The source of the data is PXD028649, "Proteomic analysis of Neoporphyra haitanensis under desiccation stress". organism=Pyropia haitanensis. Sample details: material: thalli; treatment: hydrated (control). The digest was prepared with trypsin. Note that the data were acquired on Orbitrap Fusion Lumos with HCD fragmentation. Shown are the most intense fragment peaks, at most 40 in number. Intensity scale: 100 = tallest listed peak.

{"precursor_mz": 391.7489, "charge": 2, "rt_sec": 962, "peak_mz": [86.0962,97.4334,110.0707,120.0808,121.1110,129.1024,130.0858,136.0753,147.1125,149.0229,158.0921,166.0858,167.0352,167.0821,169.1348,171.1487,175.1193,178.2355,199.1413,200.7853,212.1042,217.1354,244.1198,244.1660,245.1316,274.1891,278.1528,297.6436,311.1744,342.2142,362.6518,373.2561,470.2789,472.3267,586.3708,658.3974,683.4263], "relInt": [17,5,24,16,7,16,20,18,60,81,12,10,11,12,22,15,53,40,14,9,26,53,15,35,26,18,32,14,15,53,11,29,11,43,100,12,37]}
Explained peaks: 175.1193 y1, 274.1891 y2, 373.2561 y3, 472.3267 y4, 586.3708 y5, 683.4263 y6, 342.2142 y6^2+, 311.1744 b3, 158.0921 y1-NH3, 169.1348 a2
Proposed peptide: VPNVVVR (confidence 0.99)
Modified residues: none
Formula: C35H63N11O9
Calculated mass: 781.4810 Da
Error: +2.8 ppm
Explained intensity: 39%
Bonds covered: 6 of 6
Residues whose order the peaks leave open: none